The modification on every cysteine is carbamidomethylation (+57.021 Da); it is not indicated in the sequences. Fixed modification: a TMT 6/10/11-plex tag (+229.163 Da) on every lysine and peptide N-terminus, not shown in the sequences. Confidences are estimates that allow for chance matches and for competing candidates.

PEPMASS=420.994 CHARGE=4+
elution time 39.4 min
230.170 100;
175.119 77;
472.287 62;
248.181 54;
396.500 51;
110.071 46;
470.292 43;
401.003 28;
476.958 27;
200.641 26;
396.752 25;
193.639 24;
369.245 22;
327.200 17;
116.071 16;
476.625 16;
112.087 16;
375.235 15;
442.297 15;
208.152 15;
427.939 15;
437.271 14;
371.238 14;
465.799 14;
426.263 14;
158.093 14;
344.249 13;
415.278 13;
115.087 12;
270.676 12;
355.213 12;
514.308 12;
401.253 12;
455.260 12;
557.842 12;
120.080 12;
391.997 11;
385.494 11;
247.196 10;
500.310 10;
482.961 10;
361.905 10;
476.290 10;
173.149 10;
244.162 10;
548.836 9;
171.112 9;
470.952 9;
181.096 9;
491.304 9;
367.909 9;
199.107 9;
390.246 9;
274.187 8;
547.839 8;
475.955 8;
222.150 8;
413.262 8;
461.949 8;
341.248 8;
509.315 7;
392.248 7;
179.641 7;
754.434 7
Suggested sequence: RTPS(ph)TKPTVR 90%; alternatively RTPST(ph)KPTVR 5%
Same sequence; the site is what is uncertain.
Modifications: phosphorylation on S4 | Bonds covered: 8 of 9 | Precursor neutral mass: 1679.947 Da
Assigned peaks for the leading candidate:
230.170 100 <intact tag>;
175.119 77 <y1>;
472.287 62 <y4>;
248.181 54 <none>;
396.500 51 <precursor-98^4>;
110.071 46 <none>;
470.292 43 <b2-17>;
401.003 28 <none>;
476.958 27 <none>;
200.641 26 <none>;
396.752 25 <precursor-98^4 isotope>;
193.639 24 <b1^2>;
369.245 22 <none>;
327.200 17 <b4-98^2>;
116.071 16 <none>;
476.625 16 <none>;
112.087 16 <Imm-R-17>;
375.235 15 <y3>;
442.297 15 <none>;
208.152 15 <none>;
427.939 15 <none>;
437.271 14 <none>;
371.238 14 <none>;
465.799 14 <y6^2>;
426.263 14 <none>;
158.093 14 <y1-17>;
344.249 13 <none>;
415.278 13 <y5^2>;
115.087 12 <none>;
270.676 12 <none>;
355.213 12 <none>;
514.308 12 <none>;
401.253 12 <none>;
455.260 12 <y4-17>;
557.842 12 <none>;
120.080 12 <none>;
391.997 11 <none>;
385.494 11 <none>;
247.196 10 <none>;
500.310 10 <y7-98^2>;
482.961 10 <none>;
361.905 10 <none>;
476.290 10 <none>;
173.149 10 <none>;
244.162 10 <b2^2>;
548.836 9 <y8-98^2>;
171.112 9 <none>;
470.952 9 <none>;
181.096 9 <none>;
491.304 9 <none>;
367.909 9 <none>;
199.107 9 <none>;
390.246 9 <none>;
274.187 8 <y2>;
547.839 8 <none>;
475.955 8 <none>;
222.150 8 <none>;
413.262 8 <none>;
461.949 8 <none>;
341.248 8 <none>;
509.315 7 <none>;
392.248 7 <none>;
179.641 7 <none>;
754.434 7 <b5-98>

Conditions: Taxonomy: Homo sapiens. Conditions of this sample: strain: HuCCT1; material: biliary tract cancer cells; extract: IMAC phosphopeptide enrichment. The protease here was trypsin. The experiment used Q Exactive as its mass spectrometer.